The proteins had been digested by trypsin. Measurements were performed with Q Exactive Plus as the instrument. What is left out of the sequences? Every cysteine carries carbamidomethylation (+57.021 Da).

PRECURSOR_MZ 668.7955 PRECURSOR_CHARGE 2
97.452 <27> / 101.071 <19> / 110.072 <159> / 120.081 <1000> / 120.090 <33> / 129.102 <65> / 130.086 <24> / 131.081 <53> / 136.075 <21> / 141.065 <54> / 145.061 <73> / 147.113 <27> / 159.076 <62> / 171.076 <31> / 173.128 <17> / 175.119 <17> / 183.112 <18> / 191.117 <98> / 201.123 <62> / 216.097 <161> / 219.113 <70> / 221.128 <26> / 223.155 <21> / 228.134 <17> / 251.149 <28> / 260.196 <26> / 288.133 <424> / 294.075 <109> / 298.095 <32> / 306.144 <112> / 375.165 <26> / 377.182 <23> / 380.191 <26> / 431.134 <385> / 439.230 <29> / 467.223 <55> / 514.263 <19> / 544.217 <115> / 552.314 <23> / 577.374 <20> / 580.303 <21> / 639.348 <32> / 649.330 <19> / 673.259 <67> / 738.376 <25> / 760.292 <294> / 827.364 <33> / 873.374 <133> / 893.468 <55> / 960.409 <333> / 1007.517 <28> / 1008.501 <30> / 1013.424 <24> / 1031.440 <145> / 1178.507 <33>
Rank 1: GTFASLSELHCD (prob. 0.99)
Chemical formula: C56H85N15O21S
Error: -0.1 ppm
Explained intensity: 81%
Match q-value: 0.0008
Peptide ends: one end was not made by the enzyme
Residues the ladder does not order: G1-T2, C11-D12
Annotation:
| m/z | ion |
|---|---|
| 294.075 | y2 |
| 431.134 | y3 |
| 544.217 | y4 |
| 673.259 | y5 |
| 760.292 | y6 |
| 873.374 | y7 |
| 960.409 | y8 |
| 1031.440 | y9 |
| 1178.507 | y10 |
| 159.076 | b2 |
| 306.144 | b3 |
| 377.182 | b4 |
| 1013.424 | y9-H2O |
| 141.065 | b2-H2O |
| 288.133 | b3-H2O |
| 131.081 | a2 |
| 173.128 | int SL-CO |
| 183.112 | int SL-H2O |
| 191.117 | int FA-CO |
| 201.123 | int SL |
| 219.113 | int FA |
| 223.155 | int LH-CO |
| 251.149 | int LH |
| 298.095 | int HC |
| 380.191 | int ELH |
| 467.223 | int SELH |
| 110.072 | imm. H |
| 120.081 | imm. F |